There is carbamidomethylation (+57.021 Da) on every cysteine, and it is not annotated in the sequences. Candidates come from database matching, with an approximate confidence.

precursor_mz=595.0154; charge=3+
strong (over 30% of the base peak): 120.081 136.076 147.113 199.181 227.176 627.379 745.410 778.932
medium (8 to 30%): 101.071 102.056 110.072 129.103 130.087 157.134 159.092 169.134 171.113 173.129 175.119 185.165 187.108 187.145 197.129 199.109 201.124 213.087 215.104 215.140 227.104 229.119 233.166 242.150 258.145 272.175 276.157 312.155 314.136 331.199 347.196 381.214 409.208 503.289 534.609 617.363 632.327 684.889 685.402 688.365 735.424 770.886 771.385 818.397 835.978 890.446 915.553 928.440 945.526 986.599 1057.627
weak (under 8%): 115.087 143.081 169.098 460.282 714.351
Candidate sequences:
* LLSTDPVAAKEVVLAEK (99%)
Elemental formula: C80H139N19O26
Share of listed intensity explained: 46%
Bond coverage: 11 of 16
Protein match: AP-1 complex subunit beta-1 (AP1B1, Q10567)
Protein's organism: Homo sapiens
Order taken from the database: P6-V7, K10-V13
Interpreted peaks:
- 102.06: Imm-E
- 129.10: y1-H2O
- 130.09: y1-NH3
- 147.11: y1
- 199.18: a2
- 227.18: b2
- 242.15: int. VAA
- 258.15: y2-H2O
- 276.16: y2
- 312.16: int. DPV
- 314.14: int. TDP
- 347.20: y3
- 460.28: y4
- 627.38: y12++
- 684.89: y13++
- 735.42: y14++
- 778.93: y15++
- 915.55: y8
- 986.60: y9
- 1057.63: y10

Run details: The analysed material came from Homo sapiens. Sample details: material: colorectal tissue, microdissected cells (FFPE); clinical group: adenoma. The protease used was trypsin. Dissociation method: HCD.